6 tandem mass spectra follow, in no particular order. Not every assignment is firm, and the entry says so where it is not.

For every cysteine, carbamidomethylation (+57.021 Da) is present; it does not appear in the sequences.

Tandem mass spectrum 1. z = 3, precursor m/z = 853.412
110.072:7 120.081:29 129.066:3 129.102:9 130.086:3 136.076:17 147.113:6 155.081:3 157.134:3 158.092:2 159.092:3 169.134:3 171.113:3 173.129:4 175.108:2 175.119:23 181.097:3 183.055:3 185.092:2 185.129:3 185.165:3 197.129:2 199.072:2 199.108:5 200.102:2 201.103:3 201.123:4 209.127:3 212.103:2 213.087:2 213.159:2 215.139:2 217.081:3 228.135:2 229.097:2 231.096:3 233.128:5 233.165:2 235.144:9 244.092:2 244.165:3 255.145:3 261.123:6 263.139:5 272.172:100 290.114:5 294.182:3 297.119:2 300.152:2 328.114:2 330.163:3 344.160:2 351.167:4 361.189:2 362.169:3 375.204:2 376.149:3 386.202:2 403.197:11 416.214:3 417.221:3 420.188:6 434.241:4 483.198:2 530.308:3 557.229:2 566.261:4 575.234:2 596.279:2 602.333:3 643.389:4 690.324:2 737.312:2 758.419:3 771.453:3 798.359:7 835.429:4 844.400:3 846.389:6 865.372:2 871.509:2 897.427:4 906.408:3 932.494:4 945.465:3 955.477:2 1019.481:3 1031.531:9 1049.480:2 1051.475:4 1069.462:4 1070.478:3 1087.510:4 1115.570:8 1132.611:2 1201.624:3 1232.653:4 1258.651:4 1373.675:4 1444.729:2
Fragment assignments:
175.119,y1 +R
272.172,y2 +P
846.389,y7
945.465,y8 +V
1115.570,y10 +GL
261.123,b2 +YP
362.169,b3 +T
737.312,b6 +PYD
865.372,b7 +Q
1069.462,b9 +FG
158.092,y1-NH3
255.145,y2-NH3
344.160,b3-H2O
233.128,a2
171.113,int. GL
181.097,int. PT-H2O
185.092,int. DP-CO
185.165,int. LV-CO
199.108,int. PT
213.087,int. DP
213.159,int. LV
228.135,int. QV
244.092,int. DQ
375.204,int. FQV
376.149,int. PYD
120.081,imm. F
136.076,imm. Y
Proposed sequence: YPTPYDQFGFQVGLVEDSKDPR
Posterior probability: 0.99
Share of listed intensity explained: 49% | Neutral mass: 2557.214 Da

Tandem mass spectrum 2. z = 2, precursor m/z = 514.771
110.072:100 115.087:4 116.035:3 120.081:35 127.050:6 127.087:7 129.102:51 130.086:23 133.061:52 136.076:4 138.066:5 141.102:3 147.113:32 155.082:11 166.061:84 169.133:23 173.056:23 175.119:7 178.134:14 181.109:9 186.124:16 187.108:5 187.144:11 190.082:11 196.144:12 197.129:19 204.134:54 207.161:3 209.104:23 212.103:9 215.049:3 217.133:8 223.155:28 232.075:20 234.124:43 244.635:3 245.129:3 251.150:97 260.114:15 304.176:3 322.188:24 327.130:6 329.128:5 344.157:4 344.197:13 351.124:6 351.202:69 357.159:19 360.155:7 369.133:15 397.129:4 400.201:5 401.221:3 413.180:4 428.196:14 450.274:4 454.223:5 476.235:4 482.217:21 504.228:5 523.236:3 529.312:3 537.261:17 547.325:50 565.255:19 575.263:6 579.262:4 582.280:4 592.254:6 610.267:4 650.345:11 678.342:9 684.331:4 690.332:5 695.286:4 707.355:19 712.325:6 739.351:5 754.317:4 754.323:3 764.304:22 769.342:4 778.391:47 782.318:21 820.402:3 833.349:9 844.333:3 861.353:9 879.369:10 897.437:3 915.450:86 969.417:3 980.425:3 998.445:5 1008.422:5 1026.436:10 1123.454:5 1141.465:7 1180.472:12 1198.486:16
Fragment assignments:
147.113,y1 +K
204.134,y2 +G
351.202,y3 +F
450.274,y4 +V
547.325,y5 +P
707.355,y6 +C
778.391,y7 +A
915.450,y8 +H
251.150,b2 +IH
322.188,b3 +A
482.217,b4 +C
678.342,b6 +PV
129.102,y1-H2O
130.086,y1-NH3
186.124,y2-H2O
187.108,y2-NH3
690.332,y6-NH3
304.176,b3-H2O
223.155,a2
454.223,a4
650.345,a6
169.133,int. PV-CO
181.109,int. HA-CO
197.129,int. PV
209.104,int. HA
232.075,int. AC
329.128,int. ACP
344.197,int. PVF
357.159,int. CPV
369.133,int. HAC
401.221,int. PVFG
428.196,int. ACPV
504.228,int. CPVF
110.072,imm. H
120.081,imm. F
Proposed sequence: IHACPVFGK
Posterior probability: 0.99
Share of listed intensity explained: 61% | Neutral mass: 1027.527 Da

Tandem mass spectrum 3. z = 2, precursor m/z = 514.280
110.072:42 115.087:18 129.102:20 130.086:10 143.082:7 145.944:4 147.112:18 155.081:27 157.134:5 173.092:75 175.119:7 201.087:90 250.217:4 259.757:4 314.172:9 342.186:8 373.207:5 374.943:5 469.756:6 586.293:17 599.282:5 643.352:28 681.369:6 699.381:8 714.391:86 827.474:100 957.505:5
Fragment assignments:
147.112,y1 +K
373.207,y3 +PE
643.352,y5 +NR
714.391,y6 +A
827.474,y7 +L
201.087,b2 +AE
314.172,b3 +L
129.102,y1-H2O
130.086,y1-NH3
469.756,y8-H2O++
173.092,a2
342.186,int. ANR
Proposed sequence: AELANRPEK
Posterior probability: 0.99
Share of listed intensity explained: 73% | Neutral mass: 1026.545 Da

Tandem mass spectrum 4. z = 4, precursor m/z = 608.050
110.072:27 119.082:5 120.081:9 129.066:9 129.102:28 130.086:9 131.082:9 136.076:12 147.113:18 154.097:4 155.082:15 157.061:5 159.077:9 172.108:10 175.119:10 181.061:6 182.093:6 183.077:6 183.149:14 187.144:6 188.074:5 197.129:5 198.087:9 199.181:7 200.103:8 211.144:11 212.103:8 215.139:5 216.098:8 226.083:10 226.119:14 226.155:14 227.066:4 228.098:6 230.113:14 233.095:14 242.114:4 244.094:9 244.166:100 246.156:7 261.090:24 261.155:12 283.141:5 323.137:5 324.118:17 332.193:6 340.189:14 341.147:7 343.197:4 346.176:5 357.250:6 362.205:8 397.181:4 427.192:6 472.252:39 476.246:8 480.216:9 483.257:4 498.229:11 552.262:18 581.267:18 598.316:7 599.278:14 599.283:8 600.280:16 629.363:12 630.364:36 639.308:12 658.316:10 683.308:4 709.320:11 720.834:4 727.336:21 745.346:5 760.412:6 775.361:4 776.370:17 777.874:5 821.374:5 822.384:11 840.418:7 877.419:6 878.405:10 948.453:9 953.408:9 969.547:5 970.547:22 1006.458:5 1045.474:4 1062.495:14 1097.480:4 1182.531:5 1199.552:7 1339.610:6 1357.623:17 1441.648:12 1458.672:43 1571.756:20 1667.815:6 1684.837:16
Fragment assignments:
147.113,y1 +K
261.155,y2 +N
131.082,y2++
362.205,y3 +T
476.246,y4 +N
639.308,y5 +Y
776.370,y6 +H
877.419,y7 +T
948.453,y8 +A
1062.495,y9 +N
1199.552,y10 +H
600.280,y10++
1357.623,y12 +SA
1458.672,y13 +T
1571.756,y14 +I
1684.837,y15 +L
200.103,b2 +QA
745.346,b8
129.102,y1-H2O
130.086,y1-NH3
230.113,y4-NH3++
1045.474,y9-NH3
1182.531,y10-NH3
1339.610,y12-H2O
1441.648,y13-NH3
720.834,y13-H2O++
777.874,y14-NH3++
1667.815,y15-NH3
182.093,b2-H2O
183.077,b2-NH3
341.147,b4-NH3
427.192,b5-H2O
498.229,b6-H2O
599.278,b7-H2O
727.336,b8-H2O
840.418,b9-H2O
172.108,a2
343.197,int. TQL
397.181,int. TSAH
110.072,imm. H
136.076,imm. Y
Proposed sequence: QAASSATQLITSAHNATHYNTNK
Posterior probability: 0.99
Share of listed intensity explained: 41% | Neutral mass: 2428.171 Da

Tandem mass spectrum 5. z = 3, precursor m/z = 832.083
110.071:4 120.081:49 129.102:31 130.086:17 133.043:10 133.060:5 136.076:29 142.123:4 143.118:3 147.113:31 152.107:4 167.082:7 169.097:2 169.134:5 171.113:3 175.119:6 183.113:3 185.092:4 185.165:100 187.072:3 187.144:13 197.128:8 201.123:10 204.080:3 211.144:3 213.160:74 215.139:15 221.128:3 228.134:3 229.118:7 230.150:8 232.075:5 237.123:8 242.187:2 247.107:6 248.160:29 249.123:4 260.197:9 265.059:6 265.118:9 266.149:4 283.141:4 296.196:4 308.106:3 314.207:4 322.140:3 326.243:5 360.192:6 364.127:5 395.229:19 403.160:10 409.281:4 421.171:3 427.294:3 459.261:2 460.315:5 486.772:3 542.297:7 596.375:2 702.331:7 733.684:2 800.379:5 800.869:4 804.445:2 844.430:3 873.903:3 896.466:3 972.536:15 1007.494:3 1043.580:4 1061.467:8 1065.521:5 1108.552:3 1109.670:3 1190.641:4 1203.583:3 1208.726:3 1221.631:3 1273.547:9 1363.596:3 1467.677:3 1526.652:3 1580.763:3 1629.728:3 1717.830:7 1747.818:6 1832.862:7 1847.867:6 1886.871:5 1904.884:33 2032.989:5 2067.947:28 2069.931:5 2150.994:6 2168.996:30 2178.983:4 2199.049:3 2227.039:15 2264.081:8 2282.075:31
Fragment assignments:
147.113,y1 +K
248.160,y2 +T
395.229,y3 +F
542.297,y4 +F
702.331,y5 +C
1061.467,y8 +TEE
1273.547,y10 +PD
800.379,y13++ +GIR
1847.867,y15 +TF
1904.884,y16 +G
2067.947,y17 +Y
2168.996,y18 +T
2282.075,y19 +L
213.160,b2 +LV
326.243,b3 +L
427.294,b4 +T
129.102,y1-H2O
130.086,y1-NH3
230.150,y2-H2O
1886.871,y16-H2O
2150.994,y18-H2O
2264.081,y19-H2O
409.281,b4-H2O
185.165,a2
143.118,int. GI-CO
171.113,int. GI
187.144,int. LT-CO
197.128,int. LT-H2O
215.139,int. LT
221.128,int. TF-CO
237.123,int. TY-CO
247.107,int. TY-H2O
249.123,int. TF
265.118,int. TY
296.196,int. VLT-H2O
308.106,int. CF
314.207,int. VLT
322.140,int. TYG
120.081,imm. F
133.043,imm. C(cam)
136.076,imm. Y
Proposed sequence: LVLTYGTFGIRPDTEECFFTK
Posterior probability: 0.50
Not ruled out: LVLTYGTFGLRPDTEECFFTK - 0.50
These differ only by I and L, which have the same mass.
Neutral mass: 2493.227 Da

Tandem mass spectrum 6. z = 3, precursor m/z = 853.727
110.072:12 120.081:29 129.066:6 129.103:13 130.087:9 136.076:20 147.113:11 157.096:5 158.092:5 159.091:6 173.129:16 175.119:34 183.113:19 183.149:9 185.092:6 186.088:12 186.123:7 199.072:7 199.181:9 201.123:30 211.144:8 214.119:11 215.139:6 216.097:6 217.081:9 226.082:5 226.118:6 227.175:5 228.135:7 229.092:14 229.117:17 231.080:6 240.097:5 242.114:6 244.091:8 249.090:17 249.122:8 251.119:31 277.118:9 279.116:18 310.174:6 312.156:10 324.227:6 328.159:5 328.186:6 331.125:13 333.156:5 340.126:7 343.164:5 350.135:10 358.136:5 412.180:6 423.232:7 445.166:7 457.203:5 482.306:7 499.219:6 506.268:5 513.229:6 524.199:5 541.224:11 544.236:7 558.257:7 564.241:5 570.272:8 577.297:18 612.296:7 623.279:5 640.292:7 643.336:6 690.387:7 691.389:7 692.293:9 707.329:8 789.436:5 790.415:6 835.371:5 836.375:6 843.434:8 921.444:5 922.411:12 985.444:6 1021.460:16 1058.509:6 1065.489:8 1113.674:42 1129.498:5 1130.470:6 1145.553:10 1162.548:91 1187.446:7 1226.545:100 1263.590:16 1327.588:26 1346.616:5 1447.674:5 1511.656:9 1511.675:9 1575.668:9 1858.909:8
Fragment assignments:
175.119,y1 +R
423.232,y3 +FT
570.272,y4 +M(ox)
707.329,y5 +H
985.444,y7 +MF
1129.498,y9 +GS
1226.545,y10 +P
1327.588,y11 +T
1575.668,y13 +TM(ox)
201.123,b2 +LS
558.257,b5 +ENN
158.092,y1-NH3
643.336,y5-CH4SO
836.375,y6-H2O
921.444,y7-CH4SO
1065.489,y9-CH4SO
1162.548,y10-CH4SO
1263.590,y11-CH4SO
1511.675,y13-CH4SO
183.113,b2-H2O
312.156,b3-H2O
541.224,b5-NH3
640.292,b6-NH3
173.129,a2
242.114,int. PGS
310.174,int. VEV-H2O
328.159,int. NNV
328.186,int. VEV
331.125,int. SEN
340.126,int. ENN-H2O
343.164,int. NVE
350.135,int. TM(ox)T
358.136,int. ENN
445.166,int. SENN
457.203,int. ENNV
110.072,imm. H
120.081,imm. F
Proposed sequence: LSENNVEVVTM(ox)TPGSMFHM(ox)FTR
Posterior probability: 0.99
Share of listed intensity explained: 50% | Neutral mass: 2558.159 Da

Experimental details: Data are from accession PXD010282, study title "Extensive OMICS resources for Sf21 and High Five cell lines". Species listed for the study: Spodoptera frugiperda and Trichoplusia ni. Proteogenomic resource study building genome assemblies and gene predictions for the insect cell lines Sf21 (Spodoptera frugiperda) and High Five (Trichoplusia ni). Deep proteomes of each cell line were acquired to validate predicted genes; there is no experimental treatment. Proteins were subjected to digestion with trypsin. Fragments with a clear isotope pattern were recalculated as singly charged ions.